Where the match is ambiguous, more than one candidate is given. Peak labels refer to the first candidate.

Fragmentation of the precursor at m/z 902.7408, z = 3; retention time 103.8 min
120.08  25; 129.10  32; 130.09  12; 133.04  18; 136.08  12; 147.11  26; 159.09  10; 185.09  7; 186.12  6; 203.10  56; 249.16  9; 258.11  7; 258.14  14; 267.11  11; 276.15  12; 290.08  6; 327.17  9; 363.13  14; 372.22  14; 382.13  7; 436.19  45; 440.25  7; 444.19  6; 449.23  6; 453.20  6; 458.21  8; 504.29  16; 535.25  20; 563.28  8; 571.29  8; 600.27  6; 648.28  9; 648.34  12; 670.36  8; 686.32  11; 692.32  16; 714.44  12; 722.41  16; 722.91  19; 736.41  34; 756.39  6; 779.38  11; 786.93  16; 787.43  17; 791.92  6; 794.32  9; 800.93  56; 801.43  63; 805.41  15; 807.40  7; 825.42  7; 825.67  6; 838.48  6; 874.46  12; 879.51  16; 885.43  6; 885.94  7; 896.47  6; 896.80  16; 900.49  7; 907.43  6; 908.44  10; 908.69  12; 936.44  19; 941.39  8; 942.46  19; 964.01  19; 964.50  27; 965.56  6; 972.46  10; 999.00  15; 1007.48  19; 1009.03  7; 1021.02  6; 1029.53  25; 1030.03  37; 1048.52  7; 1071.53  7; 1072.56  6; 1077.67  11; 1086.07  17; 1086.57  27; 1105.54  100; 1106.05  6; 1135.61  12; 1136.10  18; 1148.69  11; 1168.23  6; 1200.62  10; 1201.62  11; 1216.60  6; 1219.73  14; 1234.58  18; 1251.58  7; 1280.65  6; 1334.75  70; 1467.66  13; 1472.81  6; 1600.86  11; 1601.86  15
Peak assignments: 147.11 -> y(1) | 449.23 -> y(4) | 563.28 -> y(5) | 692.32 -> y(6) | 805.41 -> y(7) | 936.44 -> y(8) | 1007.48 -> y(9) | 504.29 -> b(4) | 714.44 -> b(6) | 874.46 -> b(7) | 1251.58 -> b(10) | 1467.66 -> b(12) | 129.10 -> y(1)-H2O | 130.09 -> y(1)-NH3 | 258.14 -> y(2)-NH3 | 120.08 -> b(2)-NH3++ | 133.04 -> imm. C(cam)
ID: VRTFPLC(cam)FDDTDMTAMLENSSQK - very high
Modified residues: carbamidomethylation on C7
Elemental formula: C114H180N30O40S3
Calculated mass: 2705.2135 Da
Intensity explained: 18%
Species: Trichoplusia ni
Measured neutral mass: 2705.201 Da
Order not shown by the fragments: V1-F4, P5-L6, F8-D10, T11-D12, M13-T14, S20-Q22

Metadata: Species: Trichoplusia ni. Sample details: strain: High Five cells; material: purified recombinant human UBR4/KCMF1/CALM1 complex with copurified insect proteins; extract: HisTrap affinity and size-exclusion purification. Digestion: trypsin. Instrument: Orbitrap Exploris 480; fragmentation: HCD.